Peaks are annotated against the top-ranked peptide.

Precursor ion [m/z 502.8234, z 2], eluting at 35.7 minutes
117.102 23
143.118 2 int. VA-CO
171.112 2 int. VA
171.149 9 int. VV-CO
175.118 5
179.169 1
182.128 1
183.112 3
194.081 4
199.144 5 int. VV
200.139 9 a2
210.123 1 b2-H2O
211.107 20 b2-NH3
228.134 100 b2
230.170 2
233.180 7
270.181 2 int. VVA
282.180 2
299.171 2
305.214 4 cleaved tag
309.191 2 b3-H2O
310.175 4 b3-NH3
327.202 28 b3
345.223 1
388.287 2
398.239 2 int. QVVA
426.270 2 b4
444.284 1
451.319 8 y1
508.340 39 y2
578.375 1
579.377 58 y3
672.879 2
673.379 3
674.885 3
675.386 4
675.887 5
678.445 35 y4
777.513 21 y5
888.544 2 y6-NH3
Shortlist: {"VQVVAGK(tmtpro)": "firm"}
Modified residues: a TMTpro tag on K7
Error: -2.8 ppm
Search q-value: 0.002
Source protein: Kininogen-1 (KNG1, P01042)
Position in protein: 309-315
Protein's organism: Homo sapiens
Precursor neutral mass: 1003.632 Da
Order not shown by the fragments: V1-Q2

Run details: The sample was obtained from Homo sapiens. Digest: trypsin. Run on Orbitrap Exploris 480, fragmented with HCD.